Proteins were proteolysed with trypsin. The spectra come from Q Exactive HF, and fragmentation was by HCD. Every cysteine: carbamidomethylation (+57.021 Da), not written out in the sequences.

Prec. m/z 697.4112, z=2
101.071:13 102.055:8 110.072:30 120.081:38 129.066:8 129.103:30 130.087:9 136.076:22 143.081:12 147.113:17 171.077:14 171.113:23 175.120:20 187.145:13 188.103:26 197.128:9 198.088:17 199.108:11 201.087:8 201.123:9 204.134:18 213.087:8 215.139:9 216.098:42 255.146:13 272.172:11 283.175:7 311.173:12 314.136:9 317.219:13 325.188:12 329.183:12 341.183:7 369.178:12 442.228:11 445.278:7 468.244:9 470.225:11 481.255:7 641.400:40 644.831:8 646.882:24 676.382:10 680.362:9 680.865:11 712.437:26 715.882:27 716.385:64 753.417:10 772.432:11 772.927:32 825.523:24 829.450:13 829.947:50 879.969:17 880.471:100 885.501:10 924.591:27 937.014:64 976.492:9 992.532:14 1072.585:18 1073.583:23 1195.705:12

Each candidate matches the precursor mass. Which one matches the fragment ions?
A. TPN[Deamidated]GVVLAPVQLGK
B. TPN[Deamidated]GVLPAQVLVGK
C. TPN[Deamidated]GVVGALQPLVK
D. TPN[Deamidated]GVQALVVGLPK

Selected: A, TPN[Deamidated]GVVLAPVQLGK.

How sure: 99%
Fragment assignments: immonium Q (101.071), y1-H2O (129.103), y1-NH3 (130.087), y1 (147.113), a2 (171.113), b2 (199.108), y2 (204.134), b3 (314.136), y3 (317.219), internal-PVQ (325.188), internal-PN[Deamidated]GV (369.178), a5 (442.228), y4 (445.278), internal-PN[Deamidated]GVV (468.244), b5 (470.225), y6 (641.400), y13^2+ (646.882), y7 (712.437), b8 (753.417), y8 (825.523), y9 (924.591), y12 (1195.705)